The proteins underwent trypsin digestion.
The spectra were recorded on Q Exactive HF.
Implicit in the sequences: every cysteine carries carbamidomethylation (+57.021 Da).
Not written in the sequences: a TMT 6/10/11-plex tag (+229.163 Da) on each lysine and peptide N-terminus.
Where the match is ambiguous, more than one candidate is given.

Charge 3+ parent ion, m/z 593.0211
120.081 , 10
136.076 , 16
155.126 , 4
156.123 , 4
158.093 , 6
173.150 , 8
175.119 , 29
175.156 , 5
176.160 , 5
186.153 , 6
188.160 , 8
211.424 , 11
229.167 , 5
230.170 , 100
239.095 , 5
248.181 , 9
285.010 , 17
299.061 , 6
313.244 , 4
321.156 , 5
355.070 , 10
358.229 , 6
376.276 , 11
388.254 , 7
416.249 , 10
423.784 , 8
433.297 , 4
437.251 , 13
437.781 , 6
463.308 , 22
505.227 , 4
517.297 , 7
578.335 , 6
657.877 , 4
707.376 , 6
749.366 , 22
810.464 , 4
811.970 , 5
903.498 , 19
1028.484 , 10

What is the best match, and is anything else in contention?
{"WTKPVEDSK": "99%"}

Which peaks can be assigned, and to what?
cleaved tag (230.170); y1 (376.276); a1 (388.254); b1 (416.249); b3²⁺ (437.781); y2 (463.308); b2 (517.297); y3 (578.335); b7²⁺ (657.877); y4 (707.376); y6 (903.498)

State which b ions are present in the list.
b1, b2, b3 and b7.